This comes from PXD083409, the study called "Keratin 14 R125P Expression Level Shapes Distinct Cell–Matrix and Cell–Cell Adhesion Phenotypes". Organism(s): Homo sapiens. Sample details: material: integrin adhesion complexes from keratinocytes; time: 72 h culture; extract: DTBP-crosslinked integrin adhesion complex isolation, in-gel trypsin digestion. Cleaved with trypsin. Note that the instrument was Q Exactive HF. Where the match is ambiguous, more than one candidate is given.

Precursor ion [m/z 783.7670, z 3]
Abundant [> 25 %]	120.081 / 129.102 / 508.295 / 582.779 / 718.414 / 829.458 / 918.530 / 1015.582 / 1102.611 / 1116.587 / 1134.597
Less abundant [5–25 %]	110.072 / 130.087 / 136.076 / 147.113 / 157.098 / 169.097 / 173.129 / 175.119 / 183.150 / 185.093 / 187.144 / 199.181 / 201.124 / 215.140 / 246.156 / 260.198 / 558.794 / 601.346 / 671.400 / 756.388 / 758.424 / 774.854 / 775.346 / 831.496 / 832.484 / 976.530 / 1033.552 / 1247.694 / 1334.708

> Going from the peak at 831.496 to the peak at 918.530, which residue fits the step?
The step is 87.034; serine (S) has residue mass 87.032 and matches it.

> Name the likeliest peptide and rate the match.
KPAFNLSAFGTLSPSLGNSSILK - 99%

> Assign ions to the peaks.
- y1, 147.113
- y2, 260.198
- y3 2+, 187.144
- y7, 718.414
- y8, 831.496
- y9, 918.530
- y10, 1015.582
- y10 2+, 508.295
- y11, 1102.611
- b7, 758.424
- b8, 829.458
- b9, 976.530
- b10, 1033.552
- b11, 1134.597
- b12, 1247.694
- b13, 1334.708
- y1-H2O, 129.102
- y1-NH3, 130.087
- b11-H2O, 1116.587
- b11-H2O 2+, 558.794
- int(SP-CO), 157.098
- int(PA), 169.097
- int(LS-CO), 173.129
- int(SP), 185.093
- int(LS), 201.124
- int(TL), 215.140
- imm F, 120.081

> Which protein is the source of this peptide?
Nuclear pore complex protein Nup153 (NUP153, P49790), residues 228 to 250.

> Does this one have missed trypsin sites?
Count: 0.

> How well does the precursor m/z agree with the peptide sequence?
With a calculated m/z of 783.7653, the error comes to +2.2 ppm.

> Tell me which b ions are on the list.
b7, b8, b9, b10, b11, b12 and b13.